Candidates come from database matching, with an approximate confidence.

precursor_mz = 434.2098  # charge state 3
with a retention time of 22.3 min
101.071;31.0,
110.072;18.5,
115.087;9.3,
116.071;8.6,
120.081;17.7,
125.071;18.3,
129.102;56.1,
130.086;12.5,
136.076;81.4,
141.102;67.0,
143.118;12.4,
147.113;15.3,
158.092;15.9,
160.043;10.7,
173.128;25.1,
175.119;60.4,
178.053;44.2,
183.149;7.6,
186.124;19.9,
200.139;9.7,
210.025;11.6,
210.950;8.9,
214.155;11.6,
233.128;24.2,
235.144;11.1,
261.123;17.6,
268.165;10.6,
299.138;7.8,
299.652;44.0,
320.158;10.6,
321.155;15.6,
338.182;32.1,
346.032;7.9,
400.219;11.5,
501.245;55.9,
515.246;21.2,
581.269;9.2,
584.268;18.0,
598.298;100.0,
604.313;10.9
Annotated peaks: 175.119 -> y1, 338.182 -> y2, 501.245 -> y3, 598.298 -> y4, 299.652 -> y4++, 186.124 -> b1, 400.219 -> b3, 515.246 -> b4, 158.092 -> y1-NH3, 321.155 -> y2-NH3, 581.269 -> y4-NH3, 268.165 -> b2-NH3, 584.268 -> b5-H2O, 233.128 -> internal PY-CO, 261.123 -> internal PY, 136.076 -> Imm-Y
Possible peptides:
* (cam)-KVDDSTPYYR - very likely, 85%
* something else - long shot, 15%
Modified residues: carbamidomethylation on the N-terminus
Elemental formula: C57H85N15O20
Calculated monoisotopic mass: 1299.6095 Da
Mass error: -1.5 ppm
Explained intensity: 55%
Backbone bonds with an ion: 7 of 9
Neutral mass: 1299.608 Da
Order not shown by the fragments: V2-D3, S5-T6

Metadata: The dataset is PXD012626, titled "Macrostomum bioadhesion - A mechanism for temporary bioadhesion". The sample comes from Macrostomum lignano. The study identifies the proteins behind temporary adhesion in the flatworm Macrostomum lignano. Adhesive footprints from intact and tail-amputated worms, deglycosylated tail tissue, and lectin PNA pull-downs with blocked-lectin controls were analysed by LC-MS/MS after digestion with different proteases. Sample conditions: strain: DV1; material: adhesive footprints. The protein sample was treated with trypsin for digestion. Mass spectrometer: Q Exactive. Fragmentation method: HCD.